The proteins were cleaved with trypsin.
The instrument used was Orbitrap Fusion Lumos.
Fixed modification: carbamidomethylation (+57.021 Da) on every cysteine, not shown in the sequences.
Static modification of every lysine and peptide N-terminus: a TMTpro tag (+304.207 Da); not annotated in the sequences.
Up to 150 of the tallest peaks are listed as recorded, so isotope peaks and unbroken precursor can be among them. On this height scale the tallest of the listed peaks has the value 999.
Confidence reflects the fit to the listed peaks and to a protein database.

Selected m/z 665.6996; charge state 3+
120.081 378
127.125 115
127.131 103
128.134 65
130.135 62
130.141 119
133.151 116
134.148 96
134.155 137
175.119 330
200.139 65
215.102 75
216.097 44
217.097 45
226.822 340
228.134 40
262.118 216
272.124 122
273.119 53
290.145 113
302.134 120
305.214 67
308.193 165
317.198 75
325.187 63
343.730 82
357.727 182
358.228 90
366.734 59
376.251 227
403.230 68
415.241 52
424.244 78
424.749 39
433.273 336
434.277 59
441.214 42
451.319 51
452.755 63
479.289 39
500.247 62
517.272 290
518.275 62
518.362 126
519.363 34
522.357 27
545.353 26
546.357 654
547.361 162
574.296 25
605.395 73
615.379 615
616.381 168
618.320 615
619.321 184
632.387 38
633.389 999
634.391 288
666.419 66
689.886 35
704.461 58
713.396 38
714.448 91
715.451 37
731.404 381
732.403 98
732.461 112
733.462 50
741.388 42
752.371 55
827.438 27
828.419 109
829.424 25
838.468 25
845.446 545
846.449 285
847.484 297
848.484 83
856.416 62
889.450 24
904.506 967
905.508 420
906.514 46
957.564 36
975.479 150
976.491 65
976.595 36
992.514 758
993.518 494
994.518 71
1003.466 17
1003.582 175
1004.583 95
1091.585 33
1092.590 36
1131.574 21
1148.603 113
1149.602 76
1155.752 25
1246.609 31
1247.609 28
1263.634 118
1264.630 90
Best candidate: AGLSVDGVFNLTNIDR
Est. probability: 99%
Other contenders: -
Elemental formula: C81[13C]7H144N22[15N]2O28
Share of listed intensity explained: 86%
Bonds covered: 15 of 15
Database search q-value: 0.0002
Order not shown by the fragments: none
Fragment matches:
120.081: immonium F
127.125: tag reporter
127.131: tag reporter
128.134: tag reporter
130.135: tag reporter
130.141: tag reporter
133.151: tag reporter
134.148: tag reporter
134.155: tag reporter
175.119: y1+
200.139: int. NL-CO
215.102: int. VD
216.097: int. TN
228.134: int. NL
262.118: int. FN
272.124: int. VDG
273.119: y2-NH3+
290.145: y2+
302.134: int. SVD
305.214: intact tag
376.251: b1+
403.230: y3+
433.273: b2+
434.277: b2+ iso1
500.247: y4-NH3+
517.272: y4+
518.275: y4+ iso1
518.362: a3+
519.363: a3+ iso1
546.357: b3+
547.361: b3+ iso1
605.395: a4+
615.379: b4-H2O+
616.381: b4-H2O+ iso1
618.320: y5+
619.321: y5+ iso1
633.389: b4+
634.391: b4+ iso1
704.461: a5+
713.396: y6-H2O+
714.448: b5-H2O+
715.451: b5-H2O+ iso1
731.404: y6+
732.403: y6+ iso1
732.461: b5+
733.462: b5+ iso1
827.438: y7-H2O+
828.419: y7-NH3+
829.424: y7-NH3+ iso1
845.446: y7+
846.449: y7+ iso1
847.484: b6+
848.484: b6+ iso1
904.506: b7+
905.508: b7+ iso1
906.514: b7+ iso2
992.514: y8+
993.518: y8+ iso1
994.518: y8+ iso2
1003.582: b8+
1004.583: b8+ iso1
1091.585: y9+
1092.590: y9+ iso1
1131.574: y10-NH3+
1148.603: y10+
1149.602: y10+ iso1
1246.609: y11-NH3+
1247.609: y11-NH3+ iso1
1263.634: y11+
1264.630: y11+ iso1